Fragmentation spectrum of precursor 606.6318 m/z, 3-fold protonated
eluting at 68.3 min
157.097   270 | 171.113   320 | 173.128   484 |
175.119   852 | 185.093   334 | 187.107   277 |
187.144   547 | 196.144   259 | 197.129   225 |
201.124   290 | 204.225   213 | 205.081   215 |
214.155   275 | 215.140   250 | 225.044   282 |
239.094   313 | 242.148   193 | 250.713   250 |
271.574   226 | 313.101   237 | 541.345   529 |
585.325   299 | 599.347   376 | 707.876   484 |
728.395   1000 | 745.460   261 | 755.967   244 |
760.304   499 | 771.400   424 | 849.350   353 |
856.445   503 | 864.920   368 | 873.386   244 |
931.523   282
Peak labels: y2+ +DA (205.081) | y8+ (849.350) | b2+ +IS (201.124) | b5+ +RLE (599.347) | b6+ +E (728.395) | b7+ +Q (856.445) | b15++ (864.920) | a2+ (173.128)
Proposed sequence: ISRLEEQLGRMENGDA
Est. probability: 90%
Alternatives: -
Mods: none; Formula: C73H124N24O28S; Error: -0.1 ppm; Matched intensity: 29%; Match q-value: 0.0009; Measured neutral mass: 1816.874 Da; Residues the ladder does not order: I1-S2, R3-E5, G9-G14

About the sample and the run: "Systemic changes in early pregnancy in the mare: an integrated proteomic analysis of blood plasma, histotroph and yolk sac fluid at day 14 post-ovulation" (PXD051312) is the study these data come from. Material from Equus caballus was analysed. Digest: trypsin. Fragmentation mode: HCD.